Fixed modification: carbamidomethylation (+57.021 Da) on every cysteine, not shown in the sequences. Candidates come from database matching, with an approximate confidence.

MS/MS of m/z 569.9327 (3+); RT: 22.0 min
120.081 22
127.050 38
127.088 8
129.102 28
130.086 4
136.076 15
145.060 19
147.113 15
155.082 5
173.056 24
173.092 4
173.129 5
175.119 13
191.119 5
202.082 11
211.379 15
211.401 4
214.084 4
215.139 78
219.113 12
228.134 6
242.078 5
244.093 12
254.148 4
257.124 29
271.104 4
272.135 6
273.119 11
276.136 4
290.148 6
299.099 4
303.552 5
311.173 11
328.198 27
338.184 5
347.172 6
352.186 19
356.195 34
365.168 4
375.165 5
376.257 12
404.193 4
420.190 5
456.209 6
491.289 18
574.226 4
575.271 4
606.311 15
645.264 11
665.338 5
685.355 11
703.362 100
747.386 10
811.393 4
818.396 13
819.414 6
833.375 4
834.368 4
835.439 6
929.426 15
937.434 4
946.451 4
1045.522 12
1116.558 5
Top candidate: GDSGGAFAVQDPN[Deamidated]DKTK
Reliability: 0.98
PTMs: deamidation on N13; Molecular formula: C71H110N20O29; Theoretical neutral mass: 1706.7748 Da; Precursor mass error: +0.9 ppm; Backbone bonds with an ion: 10 of 16; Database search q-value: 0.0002; From protein: Complement C1s subcomponent (C1S, P09871); Order not shown by the fragments: G1-D2, S3-F7, K15-T16
Assigned peaks:
- Imm-F, 120.081
- y1-H2O, 129.102
- y1-NH3, 130.086
- a2, 145.060
- y1, 147.113
- b2, 173.056
- int AF-CO, 191.119
- int SGG, 202.082
- int AF, 219.113
- int VQ, 228.134
- b3-H2O, 242.078
- int QD, 244.093
- int SGGA, 273.119
- int GAF, 276.136
- b4-H2O, 299.099
- int GAFA, 347.172
- y6(2+), 352.186
- y3, 376.257
- int PN[Deamidated]DK, 456.209
- y4, 491.289
- b7-H2O, 574.226
- y5, 606.311
- b8-H2O, 645.264
- y6-H2O, 685.355
- y6, 703.362
- y7, 818.396
- y8-NH3, 929.426
- y8, 946.451
- y9, 1045.522
- y10, 1116.558

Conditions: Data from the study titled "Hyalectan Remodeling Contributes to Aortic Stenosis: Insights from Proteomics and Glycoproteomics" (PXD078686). The sample was prepared from Homo sapiens. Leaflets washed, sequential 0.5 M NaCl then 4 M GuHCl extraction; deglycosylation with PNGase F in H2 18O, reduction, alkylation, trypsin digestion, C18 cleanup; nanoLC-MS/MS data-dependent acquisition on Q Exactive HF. Sample conditions: material: aortic valve leaflet; extract: 4 M guanidine hydrochloride extract (core matrisome), deglycosylated. The digesting enzyme was trypsin. Instrument: Q Exactive HF (fragmentation by HCD).